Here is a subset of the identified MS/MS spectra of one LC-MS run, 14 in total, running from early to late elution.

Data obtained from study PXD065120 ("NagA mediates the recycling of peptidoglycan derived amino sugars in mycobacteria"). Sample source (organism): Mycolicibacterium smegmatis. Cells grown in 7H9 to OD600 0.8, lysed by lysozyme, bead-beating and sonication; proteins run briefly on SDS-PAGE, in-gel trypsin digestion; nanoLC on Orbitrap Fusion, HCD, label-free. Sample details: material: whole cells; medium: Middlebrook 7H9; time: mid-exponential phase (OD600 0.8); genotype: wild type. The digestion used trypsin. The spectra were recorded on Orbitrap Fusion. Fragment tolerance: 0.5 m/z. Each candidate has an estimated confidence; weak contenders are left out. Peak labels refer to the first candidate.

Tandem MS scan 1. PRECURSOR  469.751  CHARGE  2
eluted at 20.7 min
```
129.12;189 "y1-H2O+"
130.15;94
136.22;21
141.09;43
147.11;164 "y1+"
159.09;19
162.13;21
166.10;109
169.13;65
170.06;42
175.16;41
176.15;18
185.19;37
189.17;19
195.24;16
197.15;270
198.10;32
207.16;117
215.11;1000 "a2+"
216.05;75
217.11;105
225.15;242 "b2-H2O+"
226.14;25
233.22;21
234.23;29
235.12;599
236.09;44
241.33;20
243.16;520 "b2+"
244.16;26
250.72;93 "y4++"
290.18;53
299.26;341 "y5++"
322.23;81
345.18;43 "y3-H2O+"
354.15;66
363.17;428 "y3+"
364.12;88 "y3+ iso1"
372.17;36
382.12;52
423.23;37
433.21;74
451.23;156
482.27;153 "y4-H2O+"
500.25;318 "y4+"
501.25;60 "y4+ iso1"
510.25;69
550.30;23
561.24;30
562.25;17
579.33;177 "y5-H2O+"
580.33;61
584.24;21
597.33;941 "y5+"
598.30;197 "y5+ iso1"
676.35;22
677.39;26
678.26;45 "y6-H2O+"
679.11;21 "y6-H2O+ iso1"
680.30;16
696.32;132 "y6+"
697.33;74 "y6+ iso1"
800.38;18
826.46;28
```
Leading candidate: ELVPHSEK, 99%
Protein match: Acyl-[acyl-carrier-protein] dehydrogenase MbtN (MSMEI_5062, I7GDP0); Position in protein: 24-31; Taxon: Mycolicibacterium smegmatis

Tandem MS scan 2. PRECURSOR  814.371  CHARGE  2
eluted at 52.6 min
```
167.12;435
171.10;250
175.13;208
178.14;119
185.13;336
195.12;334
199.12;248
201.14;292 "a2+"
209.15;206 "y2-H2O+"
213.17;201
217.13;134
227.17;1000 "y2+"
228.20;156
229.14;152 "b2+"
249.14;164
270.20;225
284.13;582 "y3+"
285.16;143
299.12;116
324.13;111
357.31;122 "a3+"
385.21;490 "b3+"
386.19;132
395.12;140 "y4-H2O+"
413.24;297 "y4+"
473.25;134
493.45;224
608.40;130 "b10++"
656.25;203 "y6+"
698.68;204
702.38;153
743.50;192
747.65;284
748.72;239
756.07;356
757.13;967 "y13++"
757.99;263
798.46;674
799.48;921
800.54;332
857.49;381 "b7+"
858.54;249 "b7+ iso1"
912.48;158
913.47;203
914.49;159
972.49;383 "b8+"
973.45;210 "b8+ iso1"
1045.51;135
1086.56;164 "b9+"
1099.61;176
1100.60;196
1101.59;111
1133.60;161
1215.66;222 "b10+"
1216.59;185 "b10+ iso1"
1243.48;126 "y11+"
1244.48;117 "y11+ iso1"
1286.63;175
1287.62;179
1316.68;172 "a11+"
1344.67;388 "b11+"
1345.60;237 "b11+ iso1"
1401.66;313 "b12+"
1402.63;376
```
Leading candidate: DIRPLFDDNEEGHA, 99%
Protein match: Acetolactate synthase (ilvB, I7FZV4); Position in protein: 605-618; Taxon: Mycolicibacterium smegmatis

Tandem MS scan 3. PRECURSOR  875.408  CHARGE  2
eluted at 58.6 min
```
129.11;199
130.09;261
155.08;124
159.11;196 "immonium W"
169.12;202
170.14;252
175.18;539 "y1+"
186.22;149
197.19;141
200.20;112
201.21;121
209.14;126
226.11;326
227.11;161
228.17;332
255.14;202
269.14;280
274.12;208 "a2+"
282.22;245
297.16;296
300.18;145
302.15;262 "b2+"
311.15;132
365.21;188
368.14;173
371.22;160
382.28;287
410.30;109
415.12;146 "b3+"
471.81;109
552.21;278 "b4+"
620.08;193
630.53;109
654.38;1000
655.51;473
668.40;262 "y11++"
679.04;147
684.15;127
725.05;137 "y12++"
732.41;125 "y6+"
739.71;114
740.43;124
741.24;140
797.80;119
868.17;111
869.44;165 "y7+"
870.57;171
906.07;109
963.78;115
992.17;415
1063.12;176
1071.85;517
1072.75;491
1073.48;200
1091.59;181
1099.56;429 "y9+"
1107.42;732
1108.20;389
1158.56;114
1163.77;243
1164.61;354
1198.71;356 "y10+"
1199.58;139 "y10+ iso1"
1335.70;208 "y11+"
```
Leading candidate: DWIHVDDHNSAVWR, 99%
Protein match: dTDP-glucose 4,6-dehydratase (rmlB, A0QSK6); Position in protein: 212-225; Taxon: Mycolicibacterium smegmatis

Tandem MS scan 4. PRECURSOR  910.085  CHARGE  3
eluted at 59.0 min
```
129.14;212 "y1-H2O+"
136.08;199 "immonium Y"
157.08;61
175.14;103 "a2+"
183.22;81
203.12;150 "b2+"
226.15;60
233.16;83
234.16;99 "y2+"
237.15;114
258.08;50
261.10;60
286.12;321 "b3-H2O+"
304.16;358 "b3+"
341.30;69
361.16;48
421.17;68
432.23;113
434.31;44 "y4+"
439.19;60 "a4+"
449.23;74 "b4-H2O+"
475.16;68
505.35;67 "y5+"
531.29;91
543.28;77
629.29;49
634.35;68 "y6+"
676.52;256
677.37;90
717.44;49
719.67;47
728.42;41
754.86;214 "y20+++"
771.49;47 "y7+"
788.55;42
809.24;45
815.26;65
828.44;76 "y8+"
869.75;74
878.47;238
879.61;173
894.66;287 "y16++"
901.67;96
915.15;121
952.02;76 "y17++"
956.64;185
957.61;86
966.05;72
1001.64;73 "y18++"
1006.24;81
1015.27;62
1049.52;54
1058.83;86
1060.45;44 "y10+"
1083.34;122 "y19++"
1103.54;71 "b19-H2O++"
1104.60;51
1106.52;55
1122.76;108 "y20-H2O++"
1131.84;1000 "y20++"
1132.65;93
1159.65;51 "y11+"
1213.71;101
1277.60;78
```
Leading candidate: SDTYPYVDIREDDVTMGHEATVSK, 99%
Protein match: FeS assembly protein SufB (sufB, A0QWZ9); Position in protein: 398-421; Taxon: Mycolicibacterium smegmatis

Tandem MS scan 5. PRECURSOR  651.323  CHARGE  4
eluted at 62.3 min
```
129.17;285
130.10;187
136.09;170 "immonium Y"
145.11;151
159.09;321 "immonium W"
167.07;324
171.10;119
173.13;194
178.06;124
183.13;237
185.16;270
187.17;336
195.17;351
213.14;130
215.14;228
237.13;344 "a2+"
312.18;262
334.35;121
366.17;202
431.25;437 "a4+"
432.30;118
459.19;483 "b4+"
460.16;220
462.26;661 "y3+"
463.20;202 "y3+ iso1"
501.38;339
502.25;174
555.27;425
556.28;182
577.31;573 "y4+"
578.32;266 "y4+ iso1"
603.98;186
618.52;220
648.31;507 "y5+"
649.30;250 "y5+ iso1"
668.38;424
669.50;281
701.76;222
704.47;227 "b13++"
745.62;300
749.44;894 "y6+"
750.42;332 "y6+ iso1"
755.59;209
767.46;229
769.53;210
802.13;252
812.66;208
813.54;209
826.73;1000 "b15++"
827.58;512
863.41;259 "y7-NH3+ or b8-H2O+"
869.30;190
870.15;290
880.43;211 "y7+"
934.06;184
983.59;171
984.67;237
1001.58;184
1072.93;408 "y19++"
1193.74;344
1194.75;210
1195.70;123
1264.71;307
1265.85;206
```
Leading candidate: TYGHPIVLRPVSSEDAMTADWTR, 90%
Protein match: GMP synthase [glutamine-hydrolyzing] (guaA, A0QSV0); Position in protein: 460-482; Taxon: Mycolicibacterium smegmatis

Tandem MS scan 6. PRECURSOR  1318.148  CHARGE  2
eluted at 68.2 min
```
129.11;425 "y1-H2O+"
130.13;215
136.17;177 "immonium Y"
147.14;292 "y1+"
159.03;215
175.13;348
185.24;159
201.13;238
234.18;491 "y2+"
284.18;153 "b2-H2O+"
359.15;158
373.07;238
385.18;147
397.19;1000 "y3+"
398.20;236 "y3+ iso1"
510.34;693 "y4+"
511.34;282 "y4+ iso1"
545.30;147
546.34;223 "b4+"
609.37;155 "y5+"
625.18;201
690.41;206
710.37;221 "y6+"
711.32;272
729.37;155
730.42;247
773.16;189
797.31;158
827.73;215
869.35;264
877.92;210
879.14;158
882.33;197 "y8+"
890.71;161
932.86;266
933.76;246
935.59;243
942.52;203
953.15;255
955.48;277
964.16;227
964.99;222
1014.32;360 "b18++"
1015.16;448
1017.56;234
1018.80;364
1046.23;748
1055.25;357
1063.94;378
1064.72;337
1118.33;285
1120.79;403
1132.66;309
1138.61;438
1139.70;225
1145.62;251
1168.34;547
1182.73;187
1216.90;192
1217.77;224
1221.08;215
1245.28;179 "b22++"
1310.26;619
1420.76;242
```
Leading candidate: WDEDGEKRIPLDVAEGDTVIYSK, 90%
Protein match: Co-chaperonin GroES (groES, A0QSS3); Position in protein: 51-73; Taxon: Mycolicibacterium smegmatis

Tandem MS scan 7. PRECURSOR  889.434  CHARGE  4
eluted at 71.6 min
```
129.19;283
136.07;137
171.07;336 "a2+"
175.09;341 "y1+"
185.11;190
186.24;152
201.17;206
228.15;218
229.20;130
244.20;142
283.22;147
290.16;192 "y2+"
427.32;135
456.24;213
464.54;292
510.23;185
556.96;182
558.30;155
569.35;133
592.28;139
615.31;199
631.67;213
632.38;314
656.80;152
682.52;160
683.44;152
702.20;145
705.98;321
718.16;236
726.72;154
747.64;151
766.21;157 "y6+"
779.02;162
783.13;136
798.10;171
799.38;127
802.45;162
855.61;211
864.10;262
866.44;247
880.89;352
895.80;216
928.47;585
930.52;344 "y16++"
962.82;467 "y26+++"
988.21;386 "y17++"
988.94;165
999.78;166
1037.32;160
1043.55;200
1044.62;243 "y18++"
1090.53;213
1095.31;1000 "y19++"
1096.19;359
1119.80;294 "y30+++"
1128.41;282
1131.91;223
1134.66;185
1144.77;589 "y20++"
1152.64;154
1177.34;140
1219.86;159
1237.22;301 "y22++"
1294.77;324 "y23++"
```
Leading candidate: TPDDQILALDGKVTLDENAGFRQPGHAEFEDR, 90%
Protein match: Succinate--CoA ligase [ADP-forming] subunit beta (sucC, A0R3M4); Position in protein: 196-227; Taxon: Mycolicibacterium smegmatis

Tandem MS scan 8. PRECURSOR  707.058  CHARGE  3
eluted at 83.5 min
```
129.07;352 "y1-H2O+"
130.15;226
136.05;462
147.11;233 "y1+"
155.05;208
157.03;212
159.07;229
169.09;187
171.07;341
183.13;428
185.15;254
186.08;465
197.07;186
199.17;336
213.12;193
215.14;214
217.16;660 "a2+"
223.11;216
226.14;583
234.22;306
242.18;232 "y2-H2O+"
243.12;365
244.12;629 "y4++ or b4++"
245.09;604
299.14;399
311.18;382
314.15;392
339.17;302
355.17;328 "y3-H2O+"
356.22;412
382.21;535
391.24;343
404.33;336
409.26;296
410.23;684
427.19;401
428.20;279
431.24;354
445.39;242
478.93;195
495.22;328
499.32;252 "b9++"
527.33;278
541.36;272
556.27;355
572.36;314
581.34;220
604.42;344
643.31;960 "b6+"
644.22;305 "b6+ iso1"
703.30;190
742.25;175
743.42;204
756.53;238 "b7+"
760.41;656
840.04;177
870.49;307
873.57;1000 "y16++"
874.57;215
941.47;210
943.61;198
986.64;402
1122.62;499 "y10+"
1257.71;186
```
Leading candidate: MLELGVIIQPTGDHQNILK, 90%
Protein match: Aminotransferase class-III (MSMEG_5211, A0R2R8); Position in protein: 932-950; Taxon: Mycolicibacterium smegmatis

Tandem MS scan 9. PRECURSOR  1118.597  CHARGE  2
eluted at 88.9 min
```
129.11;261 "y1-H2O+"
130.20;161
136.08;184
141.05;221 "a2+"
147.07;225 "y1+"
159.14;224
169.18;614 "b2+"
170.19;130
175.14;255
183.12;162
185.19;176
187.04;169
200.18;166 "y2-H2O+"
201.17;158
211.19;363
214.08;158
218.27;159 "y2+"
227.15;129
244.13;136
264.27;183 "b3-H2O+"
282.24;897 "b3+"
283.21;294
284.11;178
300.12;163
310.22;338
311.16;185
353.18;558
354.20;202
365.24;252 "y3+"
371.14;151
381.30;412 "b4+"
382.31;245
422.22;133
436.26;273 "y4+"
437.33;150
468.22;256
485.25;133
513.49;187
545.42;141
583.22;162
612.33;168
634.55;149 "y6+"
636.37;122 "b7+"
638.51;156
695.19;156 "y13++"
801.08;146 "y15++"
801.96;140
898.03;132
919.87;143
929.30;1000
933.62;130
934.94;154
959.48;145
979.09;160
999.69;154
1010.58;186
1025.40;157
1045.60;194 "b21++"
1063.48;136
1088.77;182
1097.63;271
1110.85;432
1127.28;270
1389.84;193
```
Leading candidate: APLVPGTPDPVKDADEVVAFAK, 90%
Protein match: Biotin-dependent acyl-coenzyme A carboxylase alpha3 subunit (accA3, I7G6G9); Position in protein: 135-156; Taxon: Mycolicibacterium smegmatis

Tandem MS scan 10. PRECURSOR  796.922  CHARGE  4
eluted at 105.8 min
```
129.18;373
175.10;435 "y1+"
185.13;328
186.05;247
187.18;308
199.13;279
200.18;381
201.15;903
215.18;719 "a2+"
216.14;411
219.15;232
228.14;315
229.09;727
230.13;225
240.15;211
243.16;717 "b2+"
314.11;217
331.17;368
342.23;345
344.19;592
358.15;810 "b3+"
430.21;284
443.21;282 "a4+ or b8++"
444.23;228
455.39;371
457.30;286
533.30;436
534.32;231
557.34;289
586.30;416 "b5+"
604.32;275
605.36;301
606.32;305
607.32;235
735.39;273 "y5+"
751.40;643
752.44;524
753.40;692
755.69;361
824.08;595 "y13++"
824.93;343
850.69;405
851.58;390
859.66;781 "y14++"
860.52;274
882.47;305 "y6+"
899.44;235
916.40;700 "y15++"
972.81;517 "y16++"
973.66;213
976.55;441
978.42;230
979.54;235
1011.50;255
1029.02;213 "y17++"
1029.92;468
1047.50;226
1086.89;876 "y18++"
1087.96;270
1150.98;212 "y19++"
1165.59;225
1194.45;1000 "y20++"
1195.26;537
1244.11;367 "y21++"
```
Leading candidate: LEDLDLVSQDLLIAHAGELEKFQWFVR, 99%
Protein match: DNA protection during starvation protein (dps, A0R692); Position in protein: 127-153; Taxon: Mycolicibacterium smegmatis

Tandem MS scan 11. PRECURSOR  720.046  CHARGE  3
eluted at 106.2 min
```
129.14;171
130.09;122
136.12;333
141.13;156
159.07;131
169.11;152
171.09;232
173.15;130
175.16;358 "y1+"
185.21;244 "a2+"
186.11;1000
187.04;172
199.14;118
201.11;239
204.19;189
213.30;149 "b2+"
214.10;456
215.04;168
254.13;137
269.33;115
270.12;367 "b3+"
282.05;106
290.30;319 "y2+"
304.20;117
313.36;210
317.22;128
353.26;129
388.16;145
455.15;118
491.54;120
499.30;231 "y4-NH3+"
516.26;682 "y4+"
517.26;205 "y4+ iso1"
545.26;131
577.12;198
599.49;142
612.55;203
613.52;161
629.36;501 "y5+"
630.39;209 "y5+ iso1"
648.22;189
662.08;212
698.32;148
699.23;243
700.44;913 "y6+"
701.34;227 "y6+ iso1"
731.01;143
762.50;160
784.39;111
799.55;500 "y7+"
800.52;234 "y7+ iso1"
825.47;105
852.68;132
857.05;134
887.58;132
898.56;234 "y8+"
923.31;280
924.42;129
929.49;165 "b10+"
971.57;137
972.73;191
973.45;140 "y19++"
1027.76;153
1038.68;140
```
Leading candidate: VLGLTMLSGGMAEVVALPEDR, 99%
Protein match: NADPH quinone oxidoreductase FadB4 (fadB4, I7FI49); Position in protein: 83-103; Taxon: Mycolicibacterium smegmatis

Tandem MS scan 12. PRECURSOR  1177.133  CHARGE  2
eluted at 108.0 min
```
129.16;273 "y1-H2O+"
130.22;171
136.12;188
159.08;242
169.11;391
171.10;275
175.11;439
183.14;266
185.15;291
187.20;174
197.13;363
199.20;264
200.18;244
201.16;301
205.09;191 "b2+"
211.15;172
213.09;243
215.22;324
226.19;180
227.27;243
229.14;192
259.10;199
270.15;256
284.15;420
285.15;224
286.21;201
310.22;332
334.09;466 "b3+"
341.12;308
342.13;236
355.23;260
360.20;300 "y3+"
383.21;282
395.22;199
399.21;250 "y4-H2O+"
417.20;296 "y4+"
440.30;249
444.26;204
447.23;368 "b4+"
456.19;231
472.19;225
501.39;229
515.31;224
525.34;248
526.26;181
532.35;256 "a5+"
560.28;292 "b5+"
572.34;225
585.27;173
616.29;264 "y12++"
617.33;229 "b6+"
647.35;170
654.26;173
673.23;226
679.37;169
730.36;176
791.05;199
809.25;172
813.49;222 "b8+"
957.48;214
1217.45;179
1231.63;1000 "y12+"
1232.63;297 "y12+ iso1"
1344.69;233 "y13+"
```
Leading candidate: GM(ox)ELLGPVPVLPGLGTLFEGGRQ, 90%

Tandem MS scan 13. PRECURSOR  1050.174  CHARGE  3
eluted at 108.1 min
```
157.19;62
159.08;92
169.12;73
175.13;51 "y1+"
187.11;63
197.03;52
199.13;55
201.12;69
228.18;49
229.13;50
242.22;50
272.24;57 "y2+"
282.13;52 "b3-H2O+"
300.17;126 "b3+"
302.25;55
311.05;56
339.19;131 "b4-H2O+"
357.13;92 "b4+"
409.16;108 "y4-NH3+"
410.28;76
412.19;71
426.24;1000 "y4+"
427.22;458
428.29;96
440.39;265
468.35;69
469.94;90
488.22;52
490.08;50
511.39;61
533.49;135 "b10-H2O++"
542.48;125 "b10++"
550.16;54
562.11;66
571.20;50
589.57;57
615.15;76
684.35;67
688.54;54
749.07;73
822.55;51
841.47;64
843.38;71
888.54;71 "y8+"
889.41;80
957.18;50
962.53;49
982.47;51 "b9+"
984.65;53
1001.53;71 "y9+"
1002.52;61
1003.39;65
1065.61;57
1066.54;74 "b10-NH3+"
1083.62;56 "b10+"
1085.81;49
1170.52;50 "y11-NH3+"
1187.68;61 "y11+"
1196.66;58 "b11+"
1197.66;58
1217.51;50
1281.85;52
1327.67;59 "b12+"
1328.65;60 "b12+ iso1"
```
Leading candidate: SPDGRENLLTIMGPSDMFGELSIFDPGPR, 90%
Protein match: CRP-like cAMP-activated global transcriptional regulator (MSMEI_6029, I7GFH6); Position in protein: 61-89; Taxon: Mycolicibacterium smegmatis

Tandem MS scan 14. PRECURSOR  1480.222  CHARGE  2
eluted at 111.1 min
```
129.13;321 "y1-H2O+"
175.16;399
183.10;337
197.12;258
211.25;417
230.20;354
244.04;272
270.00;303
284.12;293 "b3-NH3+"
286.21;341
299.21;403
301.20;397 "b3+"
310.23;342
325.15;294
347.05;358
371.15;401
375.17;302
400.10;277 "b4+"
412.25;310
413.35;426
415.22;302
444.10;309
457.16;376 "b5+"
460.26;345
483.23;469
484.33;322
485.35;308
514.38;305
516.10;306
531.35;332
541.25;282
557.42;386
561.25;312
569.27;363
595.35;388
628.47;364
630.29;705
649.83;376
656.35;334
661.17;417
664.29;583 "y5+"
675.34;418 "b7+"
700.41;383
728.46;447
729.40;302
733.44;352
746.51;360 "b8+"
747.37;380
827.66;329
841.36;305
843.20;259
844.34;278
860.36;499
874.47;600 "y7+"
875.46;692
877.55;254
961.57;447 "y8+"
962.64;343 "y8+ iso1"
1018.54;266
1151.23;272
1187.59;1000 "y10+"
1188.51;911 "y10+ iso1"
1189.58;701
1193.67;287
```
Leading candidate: DGQVGFAALDVFAAEPLAPESPLWSDEK, 90%
Protein match: D-isomer specific 2-hydroxyacid dehydrogenase, NAD-binding (MSMEG_3422, A0QXT8); Position in protein: 271-298; Taxon: Mycolicibacterium smegmatis